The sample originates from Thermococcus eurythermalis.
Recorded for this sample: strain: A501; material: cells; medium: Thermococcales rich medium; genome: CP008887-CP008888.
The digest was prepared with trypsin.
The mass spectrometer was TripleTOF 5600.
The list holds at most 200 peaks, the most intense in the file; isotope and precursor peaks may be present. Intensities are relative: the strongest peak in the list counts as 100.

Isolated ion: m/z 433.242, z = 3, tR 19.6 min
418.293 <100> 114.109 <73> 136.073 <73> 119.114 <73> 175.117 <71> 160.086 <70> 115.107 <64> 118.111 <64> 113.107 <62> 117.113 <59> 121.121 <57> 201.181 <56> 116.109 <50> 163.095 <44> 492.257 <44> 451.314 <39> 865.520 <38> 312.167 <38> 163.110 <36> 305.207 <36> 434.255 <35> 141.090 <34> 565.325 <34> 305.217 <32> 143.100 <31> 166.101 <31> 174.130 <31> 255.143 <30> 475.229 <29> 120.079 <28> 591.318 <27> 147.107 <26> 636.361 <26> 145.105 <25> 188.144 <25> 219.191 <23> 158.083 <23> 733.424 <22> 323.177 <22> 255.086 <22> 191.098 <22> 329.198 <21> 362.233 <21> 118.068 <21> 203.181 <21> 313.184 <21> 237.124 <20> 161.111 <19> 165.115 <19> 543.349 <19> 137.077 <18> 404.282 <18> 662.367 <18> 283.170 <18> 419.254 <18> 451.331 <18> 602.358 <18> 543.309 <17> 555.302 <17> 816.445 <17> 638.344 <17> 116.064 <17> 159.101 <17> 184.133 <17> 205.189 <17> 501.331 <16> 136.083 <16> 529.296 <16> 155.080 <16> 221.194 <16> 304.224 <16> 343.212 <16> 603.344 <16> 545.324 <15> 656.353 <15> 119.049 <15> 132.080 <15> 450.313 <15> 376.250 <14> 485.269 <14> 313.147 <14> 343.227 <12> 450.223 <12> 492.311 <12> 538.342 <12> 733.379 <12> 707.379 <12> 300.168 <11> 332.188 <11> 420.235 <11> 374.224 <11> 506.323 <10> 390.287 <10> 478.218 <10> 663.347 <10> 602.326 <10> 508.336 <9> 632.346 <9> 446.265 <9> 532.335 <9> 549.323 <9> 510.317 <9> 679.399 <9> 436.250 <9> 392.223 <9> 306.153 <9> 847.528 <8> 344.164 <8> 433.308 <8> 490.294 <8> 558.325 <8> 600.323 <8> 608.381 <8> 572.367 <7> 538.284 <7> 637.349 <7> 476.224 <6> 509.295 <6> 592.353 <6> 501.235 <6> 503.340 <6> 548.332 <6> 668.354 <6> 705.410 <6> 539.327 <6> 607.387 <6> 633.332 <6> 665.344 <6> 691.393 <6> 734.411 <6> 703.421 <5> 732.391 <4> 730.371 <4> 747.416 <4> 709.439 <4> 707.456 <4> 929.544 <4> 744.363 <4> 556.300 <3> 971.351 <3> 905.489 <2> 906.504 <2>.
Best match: [iTRAQ8plex]-IM[Oxidation]AAVYGPR 0.99
Modifications: an iTRAQ 8-plex tag on the N-terminus and oxidation on M2; Monoisotopic mass: 1296.7167 Da; Intensity explained: 38%; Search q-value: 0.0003; Source protein: Exosome complex component Rrp41 (rrp41, A0A097QTB6); Position in protein: 52-60; Observed mass: 1296.704 Da; Order taken from the database: Y6-P8
Peak identities: reporter (113.107) | reporter (114.109) | reporter (115.107) | reporter (116.109) | reporter (117.113) | reporter (118.111) | reporter (119.114) | reporter (121.121) | imm(Y) (136.073) | imm(Y)+i (137.077) | y1 (175.117) | y2-NH3 (255.143) | tag ion (305.207) | y3-NH3 (312.167) | b1 (418.293) | y4-NH3 (475.229) | y4 (492.257) | b2-CH4SO (501.331) | b2 (565.325) | b3-CH4SO (572.367) | y5 (591.318) | b3 (636.361) | y6 (662.367) | y7 (733.379)